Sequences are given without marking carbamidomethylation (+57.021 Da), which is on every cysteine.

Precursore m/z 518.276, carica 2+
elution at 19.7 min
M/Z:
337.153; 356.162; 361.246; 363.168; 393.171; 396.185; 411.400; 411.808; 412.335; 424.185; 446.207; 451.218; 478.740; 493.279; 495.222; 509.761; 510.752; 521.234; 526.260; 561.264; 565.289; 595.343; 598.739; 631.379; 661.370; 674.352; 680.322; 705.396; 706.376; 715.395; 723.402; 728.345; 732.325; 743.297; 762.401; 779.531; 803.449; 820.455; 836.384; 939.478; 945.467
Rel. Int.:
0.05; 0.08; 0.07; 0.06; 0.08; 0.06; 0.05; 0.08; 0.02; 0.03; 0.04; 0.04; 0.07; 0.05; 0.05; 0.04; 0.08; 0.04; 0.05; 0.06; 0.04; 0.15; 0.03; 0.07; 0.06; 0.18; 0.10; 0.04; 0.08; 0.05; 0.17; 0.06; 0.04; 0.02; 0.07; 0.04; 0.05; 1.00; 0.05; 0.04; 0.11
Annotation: y3 = 361.246, y5 = 595.343, y6 = 723.402, y7 = 820.455, y6-H2O = 705.396, y6-NH3 = 706.376, b4-NH3 = 424.185, b5-NH3 = 495.222, p-NH3++ = 509.761, int(QAY) = 363.168, int(PQAYT) = 561.264, int(PQAYTI) = 674.352
Rank 1: TNPQAYTIK - almost certain
Formula: C46H74N12O15
Monoisotopic mass: 1034.5397 Da
Precursor neutral mass: 1034.537 Da
Stretches of unproven order: T1-N2, A5-Y6, T7-K9

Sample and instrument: Sample origin: Flavobacterium johnsoniae. Sample details: medium: CYE medium. The digestion used trypsin. Instrument used: timsTOF Pro.